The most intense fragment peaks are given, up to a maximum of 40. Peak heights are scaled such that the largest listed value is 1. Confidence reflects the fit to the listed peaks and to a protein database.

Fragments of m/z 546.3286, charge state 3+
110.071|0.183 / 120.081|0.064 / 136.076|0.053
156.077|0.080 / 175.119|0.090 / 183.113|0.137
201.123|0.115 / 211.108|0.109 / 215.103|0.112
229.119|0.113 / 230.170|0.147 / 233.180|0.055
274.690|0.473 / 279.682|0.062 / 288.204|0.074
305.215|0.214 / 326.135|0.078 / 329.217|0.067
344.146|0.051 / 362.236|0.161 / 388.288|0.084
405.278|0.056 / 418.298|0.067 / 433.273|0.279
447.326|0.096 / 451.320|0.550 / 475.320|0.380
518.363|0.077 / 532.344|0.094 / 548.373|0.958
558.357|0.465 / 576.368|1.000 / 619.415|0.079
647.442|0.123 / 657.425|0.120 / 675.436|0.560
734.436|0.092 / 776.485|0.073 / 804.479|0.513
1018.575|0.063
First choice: [TMTpro]-GLTVEVDAPK[TMTpro] (confidence 99%)
Modifications: a TMTpro tag on the N-terminus and a TMTpro tag on K10
Chemical formula: C61[13C]14H127N13[15N]4O22
Theoretical neutral mass: 1635.9693 Da
Matched intensity: 81%
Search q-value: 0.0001
Protein's organism: Homo sapiens
Observed mass: 1635.964 Da
Peptide ends: one end was not made by the enzyme
Fragment assignments:
451.32 → y1
548.37 → y2
274.69 → y2^2
619.42 → y3
734.44 → y4
362.24 → b1
475.32 → b2
576.37 → b3
675.44 → b4
804.48 → b5
1018.58 → b7
558.36 → b3-18
657.43 → b4-18
447.33 → a2
647.44 → a4
776.49 → a5
183.11 → int. TV-18
201.12 → int. TV
211.11 → int. VE-18
215.10 → int. VD
229.12 → int. VE
326.14 → int. EVD-18
344.15 → int. EVD
305.22 → cleaved tag

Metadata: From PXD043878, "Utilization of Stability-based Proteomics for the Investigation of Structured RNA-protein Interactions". Sample species: Homo sapiens. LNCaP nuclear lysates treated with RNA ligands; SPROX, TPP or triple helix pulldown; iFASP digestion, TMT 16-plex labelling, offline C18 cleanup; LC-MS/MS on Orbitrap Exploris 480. Sample details: strain: LNCaP; material: nuclear lysate. Proteins were cut into peptides with trypsin. Acquisition: HCD on Orbitrap Exploris 480.